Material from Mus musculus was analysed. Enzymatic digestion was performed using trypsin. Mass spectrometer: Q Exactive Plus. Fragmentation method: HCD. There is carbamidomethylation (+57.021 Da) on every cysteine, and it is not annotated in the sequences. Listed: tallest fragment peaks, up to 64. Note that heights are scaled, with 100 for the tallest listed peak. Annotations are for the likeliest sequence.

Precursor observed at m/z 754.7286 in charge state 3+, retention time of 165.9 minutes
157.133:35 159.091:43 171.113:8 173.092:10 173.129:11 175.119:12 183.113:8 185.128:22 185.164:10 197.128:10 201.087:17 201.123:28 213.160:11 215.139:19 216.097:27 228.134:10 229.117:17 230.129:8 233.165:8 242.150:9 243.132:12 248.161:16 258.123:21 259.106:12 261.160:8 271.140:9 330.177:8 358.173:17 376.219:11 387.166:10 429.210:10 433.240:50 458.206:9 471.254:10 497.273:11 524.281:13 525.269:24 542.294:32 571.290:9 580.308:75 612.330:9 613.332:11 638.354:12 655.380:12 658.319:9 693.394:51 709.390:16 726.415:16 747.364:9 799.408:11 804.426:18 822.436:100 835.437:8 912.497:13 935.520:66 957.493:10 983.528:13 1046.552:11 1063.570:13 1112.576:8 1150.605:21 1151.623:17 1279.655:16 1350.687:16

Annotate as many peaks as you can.
157.133: a2 | 159.091: W immonium | 173.092: internal AT | 173.129: internal LS-CO | 183.113: internal LS-H2O | 185.128: b2 | 185.164: internal VI-CO | 201.087: internal AE | 201.123: internal LS | 213.160: internal VI | 215.139: internal IE-CO | 216.097: internal SQ | 230.129: internal AW-CO | 233.165: internal IF-CO | 242.150: internal QI | 243.132: internal IE | 248.161: y2 | 258.123: internal AW | 259.106: internal SGN | 261.160: internal IF | 271.140: internal GNV | 358.173: internal SGNV | 376.219: y4 | 387.166: internal WAE | 433.240: y5 | 458.206: internal AWAE | 524.281: b6-H2O | 525.269: b6-NH3 | 542.294: b6 | 580.308: y6 | 638.354: b7-NH3 | 655.380: b7 | 693.394: y7 | 709.390: b8-NH3 | 726.415: b8 | 804.426: y8-H2O | 822.436: y8 | 912.497: b9 | 935.520: y9 | 983.528: b10 | 1046.552: y10-NH3 | 1063.570: y10 | 1112.576: b11 | 1150.605: y11 | 1279.655: y12 | 1350.687: y13

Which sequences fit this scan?
ALSGNVIAWAESQIEIFGGATK
Probability: 99%

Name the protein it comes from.
Neuronal pentraxin-1 (Nptx1, Q62443), residues 401 to 422.

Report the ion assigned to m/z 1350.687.
m/z 1350.687 is due to y13, that is, the last 13 residues (AESQIEIFGGATK), charge 1+.

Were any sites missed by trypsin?
None were missed.

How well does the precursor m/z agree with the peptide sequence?
The m/z calculates to 754.7303, so the error is -2.3 ppm.